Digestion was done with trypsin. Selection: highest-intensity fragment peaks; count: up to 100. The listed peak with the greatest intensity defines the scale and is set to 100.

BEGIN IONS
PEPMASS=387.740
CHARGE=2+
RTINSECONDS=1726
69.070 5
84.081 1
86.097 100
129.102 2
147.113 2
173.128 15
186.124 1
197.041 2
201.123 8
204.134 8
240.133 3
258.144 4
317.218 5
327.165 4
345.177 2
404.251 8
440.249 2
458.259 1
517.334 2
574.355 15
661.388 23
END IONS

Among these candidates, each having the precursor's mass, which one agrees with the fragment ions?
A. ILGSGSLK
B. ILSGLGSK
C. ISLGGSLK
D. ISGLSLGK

Answer: D

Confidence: highly likely, 95%
Fragment matches: 84.08 immonium K-NH3, 86.10 immonium L/I, 129.10 y1-H2O, 147.11 y1, 173.13 a2, 186.12 y2-H2O, 201.12 b2, 204.13 y2, 240.13 b3-H2O, 258.14 b3, 317.22 y3, 345.18 internal SGLS, 404.25 y4, 440.25 b5-H2O, 458.26 b5, 517.33 y5, 574.36 y6, 661.39 y7